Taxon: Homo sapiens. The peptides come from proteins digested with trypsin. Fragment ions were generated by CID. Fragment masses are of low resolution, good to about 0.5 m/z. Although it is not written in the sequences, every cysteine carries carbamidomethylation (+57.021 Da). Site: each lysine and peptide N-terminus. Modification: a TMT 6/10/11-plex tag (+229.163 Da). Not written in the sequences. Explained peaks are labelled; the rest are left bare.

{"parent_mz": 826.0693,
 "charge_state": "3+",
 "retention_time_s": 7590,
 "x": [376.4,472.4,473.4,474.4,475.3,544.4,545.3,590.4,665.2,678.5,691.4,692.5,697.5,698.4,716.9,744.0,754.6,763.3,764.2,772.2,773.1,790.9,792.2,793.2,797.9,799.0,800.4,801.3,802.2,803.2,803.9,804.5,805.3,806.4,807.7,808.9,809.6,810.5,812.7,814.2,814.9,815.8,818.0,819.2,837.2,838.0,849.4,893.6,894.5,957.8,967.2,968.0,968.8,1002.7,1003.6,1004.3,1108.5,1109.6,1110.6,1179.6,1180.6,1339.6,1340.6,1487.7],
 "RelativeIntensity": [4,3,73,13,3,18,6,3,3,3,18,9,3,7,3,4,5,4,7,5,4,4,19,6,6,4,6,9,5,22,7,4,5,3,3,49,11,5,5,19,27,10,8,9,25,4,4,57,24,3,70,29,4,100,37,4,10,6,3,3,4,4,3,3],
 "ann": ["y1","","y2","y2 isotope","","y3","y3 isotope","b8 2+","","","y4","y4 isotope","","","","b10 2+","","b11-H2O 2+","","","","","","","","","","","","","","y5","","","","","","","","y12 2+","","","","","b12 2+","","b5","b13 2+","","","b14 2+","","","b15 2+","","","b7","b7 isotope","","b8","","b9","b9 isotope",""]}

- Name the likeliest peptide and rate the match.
  * DEDPYCVACFGELFAPK, firm, 99%